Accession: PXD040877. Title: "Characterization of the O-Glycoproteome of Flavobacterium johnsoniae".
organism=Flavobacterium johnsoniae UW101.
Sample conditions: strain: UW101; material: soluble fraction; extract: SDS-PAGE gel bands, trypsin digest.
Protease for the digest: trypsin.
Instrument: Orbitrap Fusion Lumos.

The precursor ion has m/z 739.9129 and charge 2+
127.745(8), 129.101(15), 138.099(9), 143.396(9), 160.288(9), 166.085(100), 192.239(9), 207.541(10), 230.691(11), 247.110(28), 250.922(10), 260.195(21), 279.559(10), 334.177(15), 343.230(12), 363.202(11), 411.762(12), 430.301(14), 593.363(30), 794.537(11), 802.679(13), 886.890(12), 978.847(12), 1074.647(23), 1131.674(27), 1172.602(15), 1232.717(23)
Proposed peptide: VM(ox)TGPLSAIYGLLK
Probability: 90%
Molecular formula: C68H115N15O19S
Monoisotopic mass: 1477.8214 Da
Error: -6.9 ppm
Bond coverage: 6 of 13
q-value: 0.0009
Protein: Probable transaldolase (tal, A5FB46)
Neutral mass: 1477.811 Da
Labelled peaks: {"y1-H2O": 129.101, "b2": 247.110, "y2": 260.195, "internal-IYG": 334.177, "y4": 430.301, "y5": 593.363, "y10": 1074.647, "y11": 1131.674, "y12": 1232.717}